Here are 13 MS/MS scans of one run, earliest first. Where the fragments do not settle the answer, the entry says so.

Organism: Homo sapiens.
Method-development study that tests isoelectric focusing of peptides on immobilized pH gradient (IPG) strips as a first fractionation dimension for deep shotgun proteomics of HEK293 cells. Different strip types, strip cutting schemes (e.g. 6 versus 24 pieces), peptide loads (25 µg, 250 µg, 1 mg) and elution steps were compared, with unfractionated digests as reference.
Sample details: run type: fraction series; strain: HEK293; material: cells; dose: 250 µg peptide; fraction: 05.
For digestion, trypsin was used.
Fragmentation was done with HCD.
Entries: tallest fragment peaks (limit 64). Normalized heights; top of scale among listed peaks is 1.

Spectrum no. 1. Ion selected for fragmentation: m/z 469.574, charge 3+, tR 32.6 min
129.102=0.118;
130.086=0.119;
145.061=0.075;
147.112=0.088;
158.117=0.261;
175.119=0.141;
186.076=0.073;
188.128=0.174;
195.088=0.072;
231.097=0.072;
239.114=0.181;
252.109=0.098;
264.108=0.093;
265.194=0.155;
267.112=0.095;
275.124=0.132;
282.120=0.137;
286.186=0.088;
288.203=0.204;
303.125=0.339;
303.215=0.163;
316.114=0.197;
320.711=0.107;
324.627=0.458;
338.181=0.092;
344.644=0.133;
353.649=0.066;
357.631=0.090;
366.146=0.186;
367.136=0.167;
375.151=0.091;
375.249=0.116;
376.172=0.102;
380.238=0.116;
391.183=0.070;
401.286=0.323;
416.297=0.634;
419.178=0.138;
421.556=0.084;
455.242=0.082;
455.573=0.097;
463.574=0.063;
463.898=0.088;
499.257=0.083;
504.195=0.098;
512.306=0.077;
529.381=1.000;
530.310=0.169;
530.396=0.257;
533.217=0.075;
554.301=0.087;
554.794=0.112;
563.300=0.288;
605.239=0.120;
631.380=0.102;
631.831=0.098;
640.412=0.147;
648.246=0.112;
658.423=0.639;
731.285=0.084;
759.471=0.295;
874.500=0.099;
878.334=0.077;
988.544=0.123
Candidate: [Carbamyl]-THHNDTELIRK
How sure: 99%
Identified fragments:
129.102 y1-H2O
130.086 y1-NH3
145.061 b1
147.112 y1
231.097 internal-TE
252.109 internal-HN
264.108 b2-H2O
265.194 y4 2+
267.112 b4 2+
275.124 internal-HH
282.120 b2
286.186 y2-NH3
303.215 y2
316.114 b5-NH3 2+
320.711 y5-H2O 2+
324.627 b5 2+
366.146 b6-H2O 2+
367.136 internal-HND
375.151 b6 2+
380.238 y6 2+
391.183 a3
416.297 y3
419.178 b3
421.556 y10 3+
463.574 p-H2O 3+
463.898 p-NH3 3+
504.195 internal-HHND
529.381 y4
533.217 b4
554.301 y9-H2O 2+
554.794 y9-NH3 2+
563.300 y9 2+
631.831 y10 2+
640.412 y5-H2O
648.246 b5
658.423 y5
731.285 b6-H2O
759.471 y6
874.500 y7
878.334 b7
988.544 y8

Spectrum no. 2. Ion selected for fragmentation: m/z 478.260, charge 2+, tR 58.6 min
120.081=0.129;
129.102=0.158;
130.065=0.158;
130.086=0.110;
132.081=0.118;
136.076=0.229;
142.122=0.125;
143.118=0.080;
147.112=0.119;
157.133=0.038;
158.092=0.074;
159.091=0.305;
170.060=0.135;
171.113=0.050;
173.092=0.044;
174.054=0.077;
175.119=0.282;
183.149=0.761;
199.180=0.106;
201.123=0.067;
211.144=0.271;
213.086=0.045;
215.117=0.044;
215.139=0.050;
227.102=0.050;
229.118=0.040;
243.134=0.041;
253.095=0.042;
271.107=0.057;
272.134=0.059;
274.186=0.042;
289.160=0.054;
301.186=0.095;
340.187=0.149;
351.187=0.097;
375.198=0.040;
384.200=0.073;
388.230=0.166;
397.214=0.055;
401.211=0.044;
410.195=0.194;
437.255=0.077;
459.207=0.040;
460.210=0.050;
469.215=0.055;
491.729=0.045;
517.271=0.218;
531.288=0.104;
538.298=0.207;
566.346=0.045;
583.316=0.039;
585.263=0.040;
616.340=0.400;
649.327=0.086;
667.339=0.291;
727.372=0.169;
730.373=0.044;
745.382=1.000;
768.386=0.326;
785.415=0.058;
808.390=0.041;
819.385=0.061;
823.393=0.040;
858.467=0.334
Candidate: PIEVQ[Deamidated]VGGR
How sure: 99%
Identified fragments:
158.092 y1-NH3
175.119 y1
183.149 a2
201.123 internal-EV-CO
211.144 b2
215.139 internal-IE-CO
229.118 internal-EV
243.134 internal-IE
272.134 y3-NH3
289.160 y3
340.187 b3
388.230 y4
517.271 y5
616.340 y6
727.372 y7-H2O
745.382 y7
858.467 y8

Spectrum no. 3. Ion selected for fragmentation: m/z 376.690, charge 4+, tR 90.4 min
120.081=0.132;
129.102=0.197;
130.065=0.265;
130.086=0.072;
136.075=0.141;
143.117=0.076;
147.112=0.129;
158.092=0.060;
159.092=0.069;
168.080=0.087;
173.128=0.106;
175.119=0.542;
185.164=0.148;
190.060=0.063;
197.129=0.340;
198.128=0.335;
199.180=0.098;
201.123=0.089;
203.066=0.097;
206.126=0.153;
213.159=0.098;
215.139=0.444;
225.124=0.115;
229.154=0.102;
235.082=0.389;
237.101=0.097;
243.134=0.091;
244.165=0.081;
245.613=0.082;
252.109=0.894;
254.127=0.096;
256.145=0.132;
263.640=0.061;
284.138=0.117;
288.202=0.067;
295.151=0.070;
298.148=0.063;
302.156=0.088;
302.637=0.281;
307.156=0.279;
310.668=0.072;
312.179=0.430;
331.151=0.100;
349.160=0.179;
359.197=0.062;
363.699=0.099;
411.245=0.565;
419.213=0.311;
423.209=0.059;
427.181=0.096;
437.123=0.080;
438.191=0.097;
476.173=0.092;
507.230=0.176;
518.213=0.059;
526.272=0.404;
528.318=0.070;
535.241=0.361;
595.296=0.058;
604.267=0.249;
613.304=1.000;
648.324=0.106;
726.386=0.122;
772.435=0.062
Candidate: NHPWLELSDVHR via the M+1 peak
How sure: 90%
Identified fragments:
158.092 y1-NH3
159.092 immonium W
173.128 internal-LS-CO
175.119 y1
201.123 internal-LS
203.066 internal-SD
206.126 y3 2+
215.139 internal-LE-CO
225.124 internal-LE-H2O
235.082 b2-NH3
243.134 internal-LE
252.109 b2
256.145 internal-PW-CO
263.640 y4 2+
284.138 internal-PW
295.151 y2-NH3
298.148 y5-H2O 2+
307.156 y5 2+
312.179 y2
331.151 b3-H2O
349.160 b3
363.699 y6 2+
411.245 y3
419.213 y7-H2O 2+
518.213 b4-NH3
526.272 y4
535.241 b4
595.296 y5-H2O
613.304 y5
648.324 b5
726.386 y6

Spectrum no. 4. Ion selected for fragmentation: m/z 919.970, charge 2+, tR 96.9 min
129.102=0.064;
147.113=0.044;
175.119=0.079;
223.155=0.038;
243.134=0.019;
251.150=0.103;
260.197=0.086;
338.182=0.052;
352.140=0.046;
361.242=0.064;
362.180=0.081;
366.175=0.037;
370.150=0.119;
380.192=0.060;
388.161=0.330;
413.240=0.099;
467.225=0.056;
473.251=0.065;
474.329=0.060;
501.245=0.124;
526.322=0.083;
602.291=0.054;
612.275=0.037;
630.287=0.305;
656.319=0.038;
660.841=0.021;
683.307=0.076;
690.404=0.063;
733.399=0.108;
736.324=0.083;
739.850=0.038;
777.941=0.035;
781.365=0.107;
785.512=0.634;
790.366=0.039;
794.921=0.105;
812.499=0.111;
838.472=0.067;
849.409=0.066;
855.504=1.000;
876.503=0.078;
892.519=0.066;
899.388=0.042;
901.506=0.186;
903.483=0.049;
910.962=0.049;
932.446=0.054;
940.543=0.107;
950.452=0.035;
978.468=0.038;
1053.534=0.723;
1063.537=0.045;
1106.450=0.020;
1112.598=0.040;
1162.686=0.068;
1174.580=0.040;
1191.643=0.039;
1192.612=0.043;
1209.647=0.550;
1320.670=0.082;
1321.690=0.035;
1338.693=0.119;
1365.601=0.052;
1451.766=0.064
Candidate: YSHLQ[Deamidated]PGDHLTDITLK
How sure: 90%
Identified fragments:
129.102 y1-H2O
147.113 y1
260.197 y2
338.182 internal-SHL
361.242 y3
366.175 internal-DHL
370.150 b3-H2O
380.192 internal-HLQ[Deamidated]
388.161 b3
467.225 internal-SHLQ[Deamidated]
473.251 a4
474.329 y4
501.245 b4
602.291 a5
612.275 b5-H2O
630.287 b5
660.841 y12-H2O 2+
683.307 b12 2+
690.404 y6
739.850 b13 2+
781.365 b14-H2O 2+
790.366 b14 2+
794.921 y14 2+
899.388 b8
910.962 p-H2O 2+
940.543 y8
1112.598 y10
1191.643 y11-H2O
1192.612 y11-NH3
1209.647 y11
1320.670 y12-H2O
1338.693 y12
1365.601 b12
1451.766 y13

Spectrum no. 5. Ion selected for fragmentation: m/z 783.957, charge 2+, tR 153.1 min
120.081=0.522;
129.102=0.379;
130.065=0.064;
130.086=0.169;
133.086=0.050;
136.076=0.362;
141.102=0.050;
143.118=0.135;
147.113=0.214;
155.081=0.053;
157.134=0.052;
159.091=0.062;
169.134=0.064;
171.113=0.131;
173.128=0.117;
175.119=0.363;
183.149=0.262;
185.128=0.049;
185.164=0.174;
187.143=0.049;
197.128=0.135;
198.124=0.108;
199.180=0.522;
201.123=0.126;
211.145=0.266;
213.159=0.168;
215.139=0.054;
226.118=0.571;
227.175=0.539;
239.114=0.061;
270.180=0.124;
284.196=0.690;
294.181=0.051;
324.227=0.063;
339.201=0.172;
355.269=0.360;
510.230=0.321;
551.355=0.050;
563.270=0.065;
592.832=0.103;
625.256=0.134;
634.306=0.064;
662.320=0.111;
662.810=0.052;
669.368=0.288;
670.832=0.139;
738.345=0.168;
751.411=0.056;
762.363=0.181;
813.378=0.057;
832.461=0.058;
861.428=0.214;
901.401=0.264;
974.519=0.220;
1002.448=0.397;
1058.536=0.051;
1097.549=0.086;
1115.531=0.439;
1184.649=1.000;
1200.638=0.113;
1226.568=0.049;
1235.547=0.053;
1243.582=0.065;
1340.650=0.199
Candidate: LLGVPIIVQASQ[Deamidated]AEK
How sure: 98%
Identified fragments:
129.102 y1-H2O
130.086 y1-NH3
147.113 y1
199.180 a2
227.175 b2
270.180 internal-LGV
284.196 b3
324.227 internal-PII
551.355 internal-PIIVQ
563.270 y5
592.832 y11 2+
634.306 y6
762.363 y7
861.428 y8
974.519 y9
1184.649 y11

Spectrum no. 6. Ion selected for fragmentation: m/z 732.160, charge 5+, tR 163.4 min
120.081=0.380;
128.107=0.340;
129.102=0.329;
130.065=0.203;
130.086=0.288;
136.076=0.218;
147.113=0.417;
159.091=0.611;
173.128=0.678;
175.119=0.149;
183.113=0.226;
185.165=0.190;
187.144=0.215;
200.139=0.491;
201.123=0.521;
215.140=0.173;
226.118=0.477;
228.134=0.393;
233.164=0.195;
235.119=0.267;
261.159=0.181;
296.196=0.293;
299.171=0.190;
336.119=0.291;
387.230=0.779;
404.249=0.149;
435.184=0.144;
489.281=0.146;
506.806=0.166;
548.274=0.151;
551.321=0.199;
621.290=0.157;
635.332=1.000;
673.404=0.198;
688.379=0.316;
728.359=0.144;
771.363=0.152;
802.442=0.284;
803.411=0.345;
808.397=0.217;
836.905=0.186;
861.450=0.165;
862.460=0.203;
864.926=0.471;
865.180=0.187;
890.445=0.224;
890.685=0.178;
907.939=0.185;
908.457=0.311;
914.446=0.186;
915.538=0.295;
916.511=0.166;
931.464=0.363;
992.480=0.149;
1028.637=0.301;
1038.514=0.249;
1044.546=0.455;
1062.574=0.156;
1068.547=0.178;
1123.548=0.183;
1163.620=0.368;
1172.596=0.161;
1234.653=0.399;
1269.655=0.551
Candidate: VTLFLHNNEVFHEPHIADSWPQLQDHFSAVK via the M+1 peak
How sure: 35%
Close rivals: VTLFLHN[Deamidated]NEVFHEPHIADSWPQLQDHFSAVK (confidence 30%); VTLFLHNN[Deamidated]EVFHEPHIADSWPQLQDHFSAVK (confidence 25%)
Identified fragments, taking the likeliest candidate:
120.081 immonium F
129.102 y1-H2O
130.086 y1-NH3
147.113 y1
159.091 immonium W
173.128 a2
183.113 b2-H2O
187.144 internal-TL-CO
201.123 b2
215.140 internal-TL
226.118 internal-PQ
233.164 internal-LF-CO
235.119 internal-PH
261.159 internal-LF
296.196 b3-H2O
387.230 y4-NH3
404.249 y4
551.321 y5
635.332 y11 2+
688.379 y6
728.359 y12 2+
803.411 y7
864.926 y15 2+
907.939 b15 2+
914.446 y8-NH3
931.464 y8
1038.514 y18 2+
1044.546 y9
1068.547 b9
1172.596 y10
1269.655 y11

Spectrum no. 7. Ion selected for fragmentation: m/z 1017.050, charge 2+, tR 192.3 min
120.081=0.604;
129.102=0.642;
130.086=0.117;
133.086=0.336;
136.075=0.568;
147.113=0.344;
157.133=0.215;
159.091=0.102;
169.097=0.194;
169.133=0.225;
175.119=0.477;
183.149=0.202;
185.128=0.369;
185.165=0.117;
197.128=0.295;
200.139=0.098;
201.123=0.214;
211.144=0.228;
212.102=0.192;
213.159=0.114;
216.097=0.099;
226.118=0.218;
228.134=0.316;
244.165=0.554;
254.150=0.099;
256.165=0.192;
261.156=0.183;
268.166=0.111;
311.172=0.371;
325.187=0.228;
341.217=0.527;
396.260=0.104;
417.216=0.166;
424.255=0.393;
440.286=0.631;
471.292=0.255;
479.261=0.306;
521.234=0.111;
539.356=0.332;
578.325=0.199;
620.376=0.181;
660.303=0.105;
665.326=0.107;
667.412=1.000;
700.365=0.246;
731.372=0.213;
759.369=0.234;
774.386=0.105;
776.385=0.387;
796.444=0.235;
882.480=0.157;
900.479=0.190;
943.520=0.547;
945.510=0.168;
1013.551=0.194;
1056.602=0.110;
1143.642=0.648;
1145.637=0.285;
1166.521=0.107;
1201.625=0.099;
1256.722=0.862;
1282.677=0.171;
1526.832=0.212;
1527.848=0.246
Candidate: IAASYGNVISIFEPVNLPK via the M+1 peak
How sure: 70%
Close rivals: IAASYGN[Deamidated]VISIFEPVNLPK (confidence 20%)
Deamidation and a 13C precursor both add about 1 Da.
Identified fragments, taking the likeliest candidate:
120.081 immonium F
129.102 y1-H2O
130.086 y1-NH3
136.075 immonium Y
147.113 y1
157.133 a2
169.133 internal-PV-CO
183.149 internal-LP-CO
185.128 b2
185.165 internal-VI-CO
197.128 internal-PV
200.139 internal-NL-CO
201.123 internal-IS
211.144 internal-LP
213.159 internal-VI
228.134 internal-NL
244.165 y2
256.165 b3
261.156 internal-IF
311.172 internal-PVN
325.187 b4-H2O
424.255 internal-PVNL
471.292 y4
660.303 b7-NH3
667.412 y6
759.369 b8-NH3
776.385 b8
943.520 y8
1056.602 y9
1143.642 y10
1256.722 y11

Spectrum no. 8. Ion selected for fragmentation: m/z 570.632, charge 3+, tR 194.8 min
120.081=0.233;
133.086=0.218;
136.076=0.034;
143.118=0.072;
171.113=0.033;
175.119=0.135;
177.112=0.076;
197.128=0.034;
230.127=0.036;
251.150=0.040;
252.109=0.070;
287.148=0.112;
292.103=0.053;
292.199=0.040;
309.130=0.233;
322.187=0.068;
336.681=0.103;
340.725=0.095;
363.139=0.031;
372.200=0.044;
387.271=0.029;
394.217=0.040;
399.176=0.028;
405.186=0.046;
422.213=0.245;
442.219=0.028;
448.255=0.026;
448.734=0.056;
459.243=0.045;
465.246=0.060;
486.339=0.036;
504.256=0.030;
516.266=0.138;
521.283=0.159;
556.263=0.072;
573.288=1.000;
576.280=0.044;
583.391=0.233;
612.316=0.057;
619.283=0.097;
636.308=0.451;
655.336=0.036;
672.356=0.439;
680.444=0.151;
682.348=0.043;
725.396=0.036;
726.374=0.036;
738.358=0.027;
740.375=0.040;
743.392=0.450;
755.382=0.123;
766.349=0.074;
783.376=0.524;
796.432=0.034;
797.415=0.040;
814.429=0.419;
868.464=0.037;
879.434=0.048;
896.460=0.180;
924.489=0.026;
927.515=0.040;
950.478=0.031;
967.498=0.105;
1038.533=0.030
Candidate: [Carbamyl]-QHLVDFLAAVGGHFR
How sure: 99%
Identified fragments:
120.081 immonium F
143.118 internal-AV-CO
171.113 internal-AV
175.119 y1
230.127 y3 2+
251.150 internal-HL
252.109 internal-GGH
287.148 y5 2+
292.103 b2-NH3
309.130 b2
322.187 y2
336.681 y6 2+
372.200 y7 2+
394.217 a3
399.176 internal-GGHF
405.186 b3-NH3
422.213 b3
442.219 y3-NH3
448.734 b7 2+
459.243 y3
465.246 internal-HLVD
504.256 b4-NH3
516.266 y4
521.283 b4
556.263 y5-NH3
573.288 y5
619.283 b5-NH3
636.308 b5
655.336 y6-NH3
672.356 y6
743.392 y7
755.382 a6
766.349 b6-NH3
783.376 b6
814.429 y8
868.464 a7
879.434 b7-NH3
896.460 b7
927.515 y9
950.478 b8-NH3
967.498 b8
1038.533 b9

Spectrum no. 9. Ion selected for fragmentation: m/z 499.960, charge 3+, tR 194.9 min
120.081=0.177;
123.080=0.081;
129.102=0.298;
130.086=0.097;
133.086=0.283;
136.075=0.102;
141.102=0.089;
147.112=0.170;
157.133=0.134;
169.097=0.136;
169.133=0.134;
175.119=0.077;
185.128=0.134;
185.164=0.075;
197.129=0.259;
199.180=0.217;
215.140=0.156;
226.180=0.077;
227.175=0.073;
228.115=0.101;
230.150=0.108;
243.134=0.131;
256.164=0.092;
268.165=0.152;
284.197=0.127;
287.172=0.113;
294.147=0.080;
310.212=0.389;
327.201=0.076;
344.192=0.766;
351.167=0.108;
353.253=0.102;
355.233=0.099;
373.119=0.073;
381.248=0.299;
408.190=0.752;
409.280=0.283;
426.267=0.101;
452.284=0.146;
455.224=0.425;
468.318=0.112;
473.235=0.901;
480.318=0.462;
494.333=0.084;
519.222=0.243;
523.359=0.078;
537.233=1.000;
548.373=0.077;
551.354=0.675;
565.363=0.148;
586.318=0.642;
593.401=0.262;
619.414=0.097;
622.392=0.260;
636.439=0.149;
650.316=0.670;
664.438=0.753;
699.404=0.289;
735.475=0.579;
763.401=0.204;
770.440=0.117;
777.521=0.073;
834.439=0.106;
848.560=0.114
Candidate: APVLVALALIEGGM[Oxidation]K
How sure: 99%
Identified fragments:
129.102 y1-H2O
130.086 y1-NH3
141.102 a2
147.112 y1
157.133 internal-AL-CO
169.097 b2
169.133 internal-PV-CO
185.128 internal-AL
197.129 internal-PV
199.180 internal-LI-CO
215.140 internal-IE-CO
227.175 internal-LI
230.150 y2-CH4SO
243.134 internal-IE
256.164 internal-ALA
268.165 b3
284.197 internal-LVA
287.172 y3-CH4SO
294.147 y2
310.212 internal-PVL
344.192 y4-CH4SO
351.167 y3
353.253 a4
355.233 internal-VALA
381.248 b4
408.190 y4
409.280 internal-PVLV
473.235 y5-CH4SO
480.318 b5
519.222 y5-H2O
523.359 a6
537.233 y5
551.354 b6
586.318 y6-CH4SO
593.401 internal-PVLVAL
636.439 a7
650.316 y6
664.438 b7
699.404 y7-CH4SO
735.475 b8
763.401 y7
770.440 y8-CH4SO
834.439 y8
848.560 b9

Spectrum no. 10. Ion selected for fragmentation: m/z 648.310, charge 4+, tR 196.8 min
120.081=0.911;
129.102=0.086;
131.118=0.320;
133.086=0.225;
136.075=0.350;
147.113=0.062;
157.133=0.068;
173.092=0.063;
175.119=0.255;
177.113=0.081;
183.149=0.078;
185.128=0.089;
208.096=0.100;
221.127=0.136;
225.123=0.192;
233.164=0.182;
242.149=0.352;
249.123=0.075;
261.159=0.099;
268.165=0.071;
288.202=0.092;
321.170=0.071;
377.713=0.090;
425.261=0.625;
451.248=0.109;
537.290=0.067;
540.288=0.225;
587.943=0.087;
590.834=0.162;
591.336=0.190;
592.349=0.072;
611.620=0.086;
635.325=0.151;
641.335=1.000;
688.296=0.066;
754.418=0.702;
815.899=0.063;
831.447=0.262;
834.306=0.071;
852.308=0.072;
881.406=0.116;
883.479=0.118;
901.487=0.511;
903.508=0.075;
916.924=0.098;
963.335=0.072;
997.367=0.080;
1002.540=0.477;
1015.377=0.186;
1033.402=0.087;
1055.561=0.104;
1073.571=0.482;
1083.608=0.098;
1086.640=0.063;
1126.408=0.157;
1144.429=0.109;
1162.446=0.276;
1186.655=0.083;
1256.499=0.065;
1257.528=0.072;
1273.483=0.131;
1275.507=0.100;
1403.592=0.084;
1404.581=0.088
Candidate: LQEGYDHSYYFIATFITDHIR via the M+1 peak
How sure: 90%
Identified fragments:
120.081 immonium F
136.075 immonium Y
157.133 internal-IA-CO
173.092 internal-AT
175.119 y1
185.128 internal-IA
221.127 internal-TF-CO
225.123 b2-NH3
233.164 internal-FI-CO
242.149 b2
249.123 internal-TF
261.159 internal-FI
288.202 y2
321.170 y5 2+
377.713 y6 2+
425.261 y3
451.248 y7 2+
537.290 y9 2+
540.288 y4
641.335 y5
688.296 b6-H2O
754.418 y6
883.479 y7-H2O
901.487 y7
1002.540 y8
1055.561 y9-H2O
1073.571 y9
1186.655 y10
1403.592 b11

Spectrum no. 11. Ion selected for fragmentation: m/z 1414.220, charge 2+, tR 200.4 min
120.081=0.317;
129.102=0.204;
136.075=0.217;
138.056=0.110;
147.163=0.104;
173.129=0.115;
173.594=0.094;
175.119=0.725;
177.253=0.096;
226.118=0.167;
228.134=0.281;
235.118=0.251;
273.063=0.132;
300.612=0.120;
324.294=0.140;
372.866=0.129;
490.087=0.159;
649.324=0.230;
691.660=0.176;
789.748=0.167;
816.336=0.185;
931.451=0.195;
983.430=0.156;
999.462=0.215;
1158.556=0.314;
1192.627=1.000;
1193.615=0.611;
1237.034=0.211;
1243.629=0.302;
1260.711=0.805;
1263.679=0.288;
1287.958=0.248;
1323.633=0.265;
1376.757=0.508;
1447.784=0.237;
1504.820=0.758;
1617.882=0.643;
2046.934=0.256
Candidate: NLNPHSTMDSILGALAPYAVLSSSNVR
How sure: 90%
Identified fragments:
136.075 immonium Y
175.119 y1
228.134 b2
235.118 internal-PH
649.324 y6
1192.627 y11
1243.629 y24 2+
1263.679 y12
1323.633 b12
1376.757 y13
1447.784 y14
1504.820 y15
1617.882 y16

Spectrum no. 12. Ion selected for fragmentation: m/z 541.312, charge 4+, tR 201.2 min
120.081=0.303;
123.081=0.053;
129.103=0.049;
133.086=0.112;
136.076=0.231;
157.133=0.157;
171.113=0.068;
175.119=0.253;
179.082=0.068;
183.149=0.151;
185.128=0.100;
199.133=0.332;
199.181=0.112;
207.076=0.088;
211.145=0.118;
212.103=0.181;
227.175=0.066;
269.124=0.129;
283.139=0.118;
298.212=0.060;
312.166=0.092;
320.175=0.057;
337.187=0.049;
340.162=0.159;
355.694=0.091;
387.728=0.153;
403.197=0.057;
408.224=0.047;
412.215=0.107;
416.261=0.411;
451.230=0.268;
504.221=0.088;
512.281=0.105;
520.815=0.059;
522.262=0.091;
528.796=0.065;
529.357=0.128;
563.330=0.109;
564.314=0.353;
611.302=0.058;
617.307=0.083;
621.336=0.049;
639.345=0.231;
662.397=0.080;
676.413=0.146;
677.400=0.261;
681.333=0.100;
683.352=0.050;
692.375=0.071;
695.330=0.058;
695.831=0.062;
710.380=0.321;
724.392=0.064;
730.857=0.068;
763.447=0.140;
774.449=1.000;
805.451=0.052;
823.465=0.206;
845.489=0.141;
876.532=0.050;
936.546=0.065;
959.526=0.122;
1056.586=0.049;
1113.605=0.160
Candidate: PTGGVGAVALLIGPNAPLIFER
How sure: 99%
Identified fragments:
120.081 immonium F
157.133 internal-AL-CO
171.113 a2
175.119 y1
183.149 internal-PL-CO
185.128 internal-AL
199.181 internal-LL-CO
211.145 internal-PL
212.103 internal-PN
227.175 internal-LL
269.124 internal-GPN
283.139 internal-PNA
298.212 internal-ALL
340.162 internal-GPNA
387.728 y6 2+
412.215 b5
451.230 y3
522.262 b7-H2O
528.796 y9 2+
564.314 y4
621.336 b8-H2O
639.345 b8
677.400 y5
692.375 b9-H2O
710.380 b9
774.449 y6
805.451 b10-H2O
823.465 b10
845.489 y7
936.546 b11
959.526 y8
1056.586 y9
1113.605 y10

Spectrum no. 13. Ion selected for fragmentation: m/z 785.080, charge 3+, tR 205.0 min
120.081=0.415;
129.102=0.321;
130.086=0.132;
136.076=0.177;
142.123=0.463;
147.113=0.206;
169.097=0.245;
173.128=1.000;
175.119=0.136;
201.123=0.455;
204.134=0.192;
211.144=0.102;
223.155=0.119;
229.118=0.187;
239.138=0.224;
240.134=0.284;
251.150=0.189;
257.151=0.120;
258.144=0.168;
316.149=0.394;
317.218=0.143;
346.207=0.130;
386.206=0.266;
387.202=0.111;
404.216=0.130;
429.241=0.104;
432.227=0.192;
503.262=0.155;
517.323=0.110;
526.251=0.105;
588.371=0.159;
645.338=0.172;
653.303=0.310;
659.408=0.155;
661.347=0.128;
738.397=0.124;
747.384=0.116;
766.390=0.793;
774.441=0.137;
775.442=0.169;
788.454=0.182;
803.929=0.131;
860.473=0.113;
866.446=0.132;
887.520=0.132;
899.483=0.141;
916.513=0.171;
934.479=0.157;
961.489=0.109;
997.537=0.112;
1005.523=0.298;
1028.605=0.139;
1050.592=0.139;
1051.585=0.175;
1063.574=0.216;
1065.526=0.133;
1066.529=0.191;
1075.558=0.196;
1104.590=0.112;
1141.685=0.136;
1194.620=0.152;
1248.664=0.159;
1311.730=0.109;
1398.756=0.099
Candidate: HLVMGDIPAAVNAFQEAASLLGK via the M+1 peak
How sure: 90%
Identified fragments:
120.081 immonium F
129.102 y1-H2O
130.086 y1-NH3
147.113 y1
204.134 y2
223.155 a2
240.134 internal-PAA
251.150 b2
317.218 y3
432.227 b8 2+
503.262 b10 2+
588.371 y6
645.338 b13 2+
653.303 b6
659.408 y7
738.397 a7
766.390 b7
788.454 y8
899.483 y9-NH3
916.513 y9
934.479 b9
1005.523 b10
1063.574 y10
1104.590 b11
1248.664 y12